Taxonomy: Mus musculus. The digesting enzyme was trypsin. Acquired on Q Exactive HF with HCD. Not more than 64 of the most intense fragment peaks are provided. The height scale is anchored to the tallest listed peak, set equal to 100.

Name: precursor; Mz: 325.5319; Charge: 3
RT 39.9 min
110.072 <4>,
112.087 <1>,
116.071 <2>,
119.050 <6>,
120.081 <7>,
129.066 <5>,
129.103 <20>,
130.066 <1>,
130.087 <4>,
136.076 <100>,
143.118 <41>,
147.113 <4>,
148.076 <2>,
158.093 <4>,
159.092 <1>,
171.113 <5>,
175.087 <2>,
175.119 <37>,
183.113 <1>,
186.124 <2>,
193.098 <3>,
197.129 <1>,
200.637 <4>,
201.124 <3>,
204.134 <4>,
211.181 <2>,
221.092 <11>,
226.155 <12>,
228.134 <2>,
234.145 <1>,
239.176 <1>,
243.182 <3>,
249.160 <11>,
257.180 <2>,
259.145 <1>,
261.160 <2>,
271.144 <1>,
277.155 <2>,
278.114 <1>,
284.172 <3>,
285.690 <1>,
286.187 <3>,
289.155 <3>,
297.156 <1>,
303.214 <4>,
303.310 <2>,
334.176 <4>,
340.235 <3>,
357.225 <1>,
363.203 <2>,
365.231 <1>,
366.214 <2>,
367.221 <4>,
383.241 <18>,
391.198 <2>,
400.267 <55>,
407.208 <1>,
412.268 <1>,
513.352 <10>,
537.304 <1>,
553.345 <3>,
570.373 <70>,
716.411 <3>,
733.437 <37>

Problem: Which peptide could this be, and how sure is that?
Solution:
  AGLYGLPKR | 0.99

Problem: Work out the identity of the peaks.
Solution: 112.087 Imm-R-NH3, 129.066 b2, 136.076 Imm-Y, 143.118 int(GL-CO), 158.093 y1-NH3, 171.113 int(GL), 175.119 y1, 193.098 int(YG-CO), 200.637 y3^2, 221.092 int(YG), 226.155 int(PK), 249.160 int(LY-CO), 257.180 y4^2, 277.155 int(LY), 285.690 y5^2, 286.187 y2-NH3, 303.214 y2, 334.176 int(GLY), 367.221 y6^2, 383.241 y3-NH3, 391.198 int(GLYG), 400.267 y3, 513.352 y4, 553.345 y5-NH3, 570.373 y5, 716.411 y6-NH3, 733.437 y6

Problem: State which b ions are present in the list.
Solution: b2.

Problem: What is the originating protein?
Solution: Fatty acid synthase (Fasn, P19096), residues 42 to 50.

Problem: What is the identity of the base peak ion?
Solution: m/z 136.076 is identified as Imm-Y, representing the immonium ion of tyrosine.

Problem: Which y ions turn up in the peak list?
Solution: y1, y2, y3, y4, y5 and y6.